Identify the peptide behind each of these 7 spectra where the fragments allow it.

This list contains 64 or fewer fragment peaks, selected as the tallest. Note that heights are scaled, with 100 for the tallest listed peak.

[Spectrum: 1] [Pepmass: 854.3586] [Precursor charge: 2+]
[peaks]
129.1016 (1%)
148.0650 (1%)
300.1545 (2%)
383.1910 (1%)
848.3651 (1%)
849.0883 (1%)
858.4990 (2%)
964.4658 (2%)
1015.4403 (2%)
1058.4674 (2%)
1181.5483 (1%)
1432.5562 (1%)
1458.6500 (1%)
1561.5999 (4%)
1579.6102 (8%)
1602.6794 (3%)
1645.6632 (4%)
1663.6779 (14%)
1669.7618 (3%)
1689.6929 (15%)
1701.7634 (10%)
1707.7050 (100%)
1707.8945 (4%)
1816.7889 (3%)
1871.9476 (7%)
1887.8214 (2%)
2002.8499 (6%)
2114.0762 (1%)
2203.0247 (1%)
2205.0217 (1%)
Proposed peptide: VAEFTTNLMEEEEK, carrying a calcium ion in place of two protons (+37.947 Da) at an undetermined site
Chance of being right: 40%
Annotation:
p+ 1707.7050
b13+ 1561.5999
b3+ 300.1545
b12+ 1432.5562
y1-H2O+ 129.1016

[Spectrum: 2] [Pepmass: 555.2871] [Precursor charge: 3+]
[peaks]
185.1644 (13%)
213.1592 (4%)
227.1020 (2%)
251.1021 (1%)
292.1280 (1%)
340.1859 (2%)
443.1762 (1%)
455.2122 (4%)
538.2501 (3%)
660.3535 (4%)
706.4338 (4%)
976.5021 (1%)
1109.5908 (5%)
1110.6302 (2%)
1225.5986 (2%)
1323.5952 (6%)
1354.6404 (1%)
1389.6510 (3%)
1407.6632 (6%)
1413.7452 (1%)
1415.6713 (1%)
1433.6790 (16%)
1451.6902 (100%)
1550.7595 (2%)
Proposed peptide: LVPELDTVVPLESSK with a calcium ion in place of two protons (+37.947 Da); the site is not settled
Chance of being right: 30%
Annotation:
y13+ 1451.6902
y13-H2O+ 1433.6790
a2+ 185.1644
b2+ 213.1592
PELD internal 455.2122
PE internal 227.1020
y11+ 1225.5986
PEL internal 340.1859
y14+ 1550.7595
y12+ 1354.6404

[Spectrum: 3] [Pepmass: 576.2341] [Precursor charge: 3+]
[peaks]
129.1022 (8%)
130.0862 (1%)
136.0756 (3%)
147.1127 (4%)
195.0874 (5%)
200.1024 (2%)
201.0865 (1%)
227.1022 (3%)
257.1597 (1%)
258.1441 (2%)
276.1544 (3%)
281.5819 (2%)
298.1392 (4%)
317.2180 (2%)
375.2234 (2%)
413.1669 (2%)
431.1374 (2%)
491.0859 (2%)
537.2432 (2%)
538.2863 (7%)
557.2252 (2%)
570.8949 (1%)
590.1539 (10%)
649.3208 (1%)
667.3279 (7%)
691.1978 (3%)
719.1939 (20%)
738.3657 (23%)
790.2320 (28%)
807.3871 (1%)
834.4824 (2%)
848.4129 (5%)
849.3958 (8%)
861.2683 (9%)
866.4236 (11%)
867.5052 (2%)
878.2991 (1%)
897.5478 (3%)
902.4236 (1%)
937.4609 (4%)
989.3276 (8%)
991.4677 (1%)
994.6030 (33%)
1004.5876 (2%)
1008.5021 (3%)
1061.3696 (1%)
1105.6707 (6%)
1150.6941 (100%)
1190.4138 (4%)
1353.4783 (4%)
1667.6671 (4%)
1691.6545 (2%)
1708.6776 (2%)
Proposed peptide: GHQDVEAAQAEYVEK with an iron(III) ion in place of three protons (+52.911 Da); the site is not settled
Chance of being right: 90%
Annotation:
b7+ 790.2320
y6+ 738.3657
b6+ 719.1939
y7+ 866.4236
b5+ 590.1539
b8+ 861.2683
y1-H2O+ 129.1022
b9+ 989.3276
y7-NH3+ 849.3958
y5+ 667.3279
y4+ 538.2863
y7-H2O+ 848.4129
b2+ 195.0874
y1+ 147.1127
y8+ 937.4609
a6+ 691.1978
y9+ 1008.5021
y2+ 276.1544
immonium Y 136.0756
y3+ 375.2234
b4+ 491.0859
AQ internal 200.1024
b8++ 431.1374
y14+++ 557.2252
y2-H2O+ 258.1441
y9-NH3+ 991.4677
y1-NH3+ 130.0862
EA internal 201.0865
y5-H2O+ 649.3208

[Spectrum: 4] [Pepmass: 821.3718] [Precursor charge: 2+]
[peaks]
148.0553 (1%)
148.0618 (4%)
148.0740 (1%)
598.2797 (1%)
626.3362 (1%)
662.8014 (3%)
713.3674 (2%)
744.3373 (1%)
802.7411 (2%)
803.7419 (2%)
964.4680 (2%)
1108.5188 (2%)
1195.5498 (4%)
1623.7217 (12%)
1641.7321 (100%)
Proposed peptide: GPYESGSGH[Carbamidomethyl]SSGLGHR
Chance of being right: 40%
Annotation:
p+ 1641.7321
y12+ 1195.5498
y13++ 662.8014
y7+ 713.3674
y11+ 1108.5188
y9+ 964.4680
y12++ 598.2797
y6+ 626.3362
y14++ 744.3373

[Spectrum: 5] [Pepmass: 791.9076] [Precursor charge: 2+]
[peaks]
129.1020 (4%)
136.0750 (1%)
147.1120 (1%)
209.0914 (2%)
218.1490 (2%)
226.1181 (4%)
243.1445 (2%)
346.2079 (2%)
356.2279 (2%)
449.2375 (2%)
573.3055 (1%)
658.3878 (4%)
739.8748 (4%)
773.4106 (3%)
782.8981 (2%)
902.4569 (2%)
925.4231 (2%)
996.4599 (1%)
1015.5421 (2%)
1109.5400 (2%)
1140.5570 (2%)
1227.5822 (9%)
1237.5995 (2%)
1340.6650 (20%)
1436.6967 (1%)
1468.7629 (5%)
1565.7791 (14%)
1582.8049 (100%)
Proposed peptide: NKLN[Ammonia-loss]DLEDALQQAK
Chance of being right: 75%
Annotation:
p+ 1582.8049
y12+ 1340.6650
y11+ 1227.5822
y13+ 1468.7629
b2-NH3+ 226.1181
y1-H2O+ 129.1020
y6+ 658.3878
y7+ 773.4106
b2+ 243.1445
b11+ 1237.5995
b10+ 1109.5400
y8+ 902.4569
y3+ 346.2079
p-H2O++ 782.8981
y9+ 1015.5421
b3+ 356.2279
y2+ 218.1490
b8+ 925.4231
b13+ 1436.6967
b9+ 996.4599
y1+ 147.1120

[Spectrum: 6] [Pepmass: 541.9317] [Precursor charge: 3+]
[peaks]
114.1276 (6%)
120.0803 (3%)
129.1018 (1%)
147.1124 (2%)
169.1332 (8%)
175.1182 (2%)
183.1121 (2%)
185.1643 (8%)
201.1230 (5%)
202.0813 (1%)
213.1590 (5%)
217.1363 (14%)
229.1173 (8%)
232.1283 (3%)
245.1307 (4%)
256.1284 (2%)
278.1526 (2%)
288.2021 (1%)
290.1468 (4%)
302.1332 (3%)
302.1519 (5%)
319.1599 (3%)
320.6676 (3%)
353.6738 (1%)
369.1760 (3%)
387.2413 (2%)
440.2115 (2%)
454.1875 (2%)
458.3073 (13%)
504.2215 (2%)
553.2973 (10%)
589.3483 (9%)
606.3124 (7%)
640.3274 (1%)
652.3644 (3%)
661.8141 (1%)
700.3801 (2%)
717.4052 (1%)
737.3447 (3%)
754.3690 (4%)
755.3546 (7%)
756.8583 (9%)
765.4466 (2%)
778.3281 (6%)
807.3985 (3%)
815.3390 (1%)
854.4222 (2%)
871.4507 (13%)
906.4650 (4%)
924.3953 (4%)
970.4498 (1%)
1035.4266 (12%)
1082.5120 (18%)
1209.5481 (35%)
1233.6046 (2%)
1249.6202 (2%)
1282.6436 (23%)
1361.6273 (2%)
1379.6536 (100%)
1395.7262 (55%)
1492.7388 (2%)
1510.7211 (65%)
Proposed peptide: IMGIPEDEQMGLLR with a sodium ion in place of a proton (+21.982 Da); the site is not settled
Chance of being right: 90%
Annotation:
y12+ 1379.6536
y10+ 1209.5481
a2+ 217.1363
y4+ 458.3073
y5+ 589.3483
b3+ 302.1519
b2+ 245.1307
y6-NH3+ 700.3801
y1+ 175.1182
y11++ 661.8141
y2+ 288.2021
y6+ 717.4052

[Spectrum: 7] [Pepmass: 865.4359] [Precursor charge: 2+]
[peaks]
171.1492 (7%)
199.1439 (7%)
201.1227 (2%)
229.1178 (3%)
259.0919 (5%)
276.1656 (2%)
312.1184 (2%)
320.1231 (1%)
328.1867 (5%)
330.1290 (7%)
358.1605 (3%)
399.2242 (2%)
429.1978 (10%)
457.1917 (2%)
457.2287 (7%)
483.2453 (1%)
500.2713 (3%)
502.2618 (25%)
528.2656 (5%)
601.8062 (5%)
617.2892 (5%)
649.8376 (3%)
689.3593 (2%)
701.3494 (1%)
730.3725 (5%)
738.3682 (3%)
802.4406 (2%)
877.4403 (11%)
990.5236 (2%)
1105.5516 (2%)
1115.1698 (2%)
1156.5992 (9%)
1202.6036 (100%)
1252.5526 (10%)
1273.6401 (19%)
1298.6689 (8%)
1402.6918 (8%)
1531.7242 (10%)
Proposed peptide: VVEEAPS[Formyl]IFLDPETR
Chance of being right: 90%
Bond coverage: 11 of 14
Order taken from the database: P12-E13, T14-R15
Annotation:
y10+ 1202.6036
y4+ 502.2618
y11+ 1273.6401
y7+ 877.4403
VEEA internal 429.1978
y13+ 1531.7242
y12+ 1402.6918
a2+ 171.1492
b2+ 199.1439
EEA internal 330.1290
b4+ 457.2287
b3+ 328.1867
b5+ 528.2656
y6+ 730.3725
y5+ 617.2892
y10++ 601.8062
EE internal 259.0919
a5+ 500.2713
VEE internal 358.1605
VE internal 229.1178
y2+ 276.1656
y9+ 1105.5516
VE-CO internal 201.1227
EEA-H2O internal 312.1184
y8+ 990.5236
PS[Formyl]IFLD internal 701.3494

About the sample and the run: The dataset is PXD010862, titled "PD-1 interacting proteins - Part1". Species sampled: Mus musculus. The study identifies proteins interacting with the coinhibitory receptor PD-1 in primary mouse CD4+ effector T cells by affinity purification of endogenously Twin-Strep-tagged PD-1 followed by mass spectrometry. Cells from PD-1-OST knock-in mice and from wild-type control mice were left unstimulated or treated with pervanadate for 2, 5 or 15 min, in three independent biological replicates. Protein cleavage by trypsin. The measurements were made on Orbitrap Fusion Lumos. Fragment m/z values are singly charged equivalents where a charge could be assigned, and as recorded otherwise.